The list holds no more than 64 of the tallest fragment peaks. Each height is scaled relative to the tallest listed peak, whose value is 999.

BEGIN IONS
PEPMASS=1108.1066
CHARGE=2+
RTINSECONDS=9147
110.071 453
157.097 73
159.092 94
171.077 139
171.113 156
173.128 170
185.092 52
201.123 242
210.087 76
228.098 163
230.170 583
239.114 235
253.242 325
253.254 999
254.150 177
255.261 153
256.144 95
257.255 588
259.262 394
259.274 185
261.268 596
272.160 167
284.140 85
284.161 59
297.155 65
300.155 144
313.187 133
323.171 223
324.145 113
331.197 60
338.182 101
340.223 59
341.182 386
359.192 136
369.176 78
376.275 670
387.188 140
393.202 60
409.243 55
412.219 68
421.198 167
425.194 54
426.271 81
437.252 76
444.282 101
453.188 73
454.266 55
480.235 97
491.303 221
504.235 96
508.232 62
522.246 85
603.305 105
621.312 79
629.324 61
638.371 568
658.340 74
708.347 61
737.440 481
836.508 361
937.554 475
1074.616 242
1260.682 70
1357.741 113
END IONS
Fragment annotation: 376.275 -> y_1 +K[TMT6plex], 491.303 -> y_2 +D, 638.371 -> y_3 +F, 737.440 -> y_4 +V, 836.508 -> y_5 +V, 937.554 -> y_6 +T, 1074.616 -> y_7 +H, 1260.682 -> y_8 +W, 1357.741 -> y_9 +P, 171.113 -> b_2 +LG, 272.160 -> b_3 +T, 359.192 -> b_4 +S, 658.340 -> b_7 +IAD, 254.150 -> b_3-H2O, 341.182 -> b_4-H2O, 454.266 -> b_5-H2O, 331.197 -> a_4, 300.155 -> internal-IAD, 338.182 -> internal-HTV, 387.188 -> internal-SIAD, 421.198 -> internal-PWH, 425.194 -> internal-WHT, 437.252 -> internal-HTVV, 508.232 -> internal-SPWH, 522.246 -> internal-PWHT, 621.312 -> internal-PWHTV, 110.071 -> immonium H, 159.092 -> immonium W, 230.170 -> whole tag
Peptide candidates: {"LGTSIADISPWHTVVFDK[TMT6plex]": 0.99}
PTMs: a TMT 6/10/11-plex tag on K18
Theoretical neutral mass: 2214.1888 Da
Bonds covered: 13 of 17
Protein: Putative C1q domain containing protein MgC1q21 (MgC1q21, F0V458)
Protein positions: 114-131

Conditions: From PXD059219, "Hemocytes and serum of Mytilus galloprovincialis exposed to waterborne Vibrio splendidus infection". The specimen is from Mytilus galloprovincialis. Conditions of this sample: run type: fraction series; material: hemocytes; tmt mix: 5 control and 5 Vibrio splendidus infected pools; fraction: high pH fraction 6. Peptides were produced with trypsin as the protease. Tandem mass spectra were obtained on LTQ Orbitrap Elite.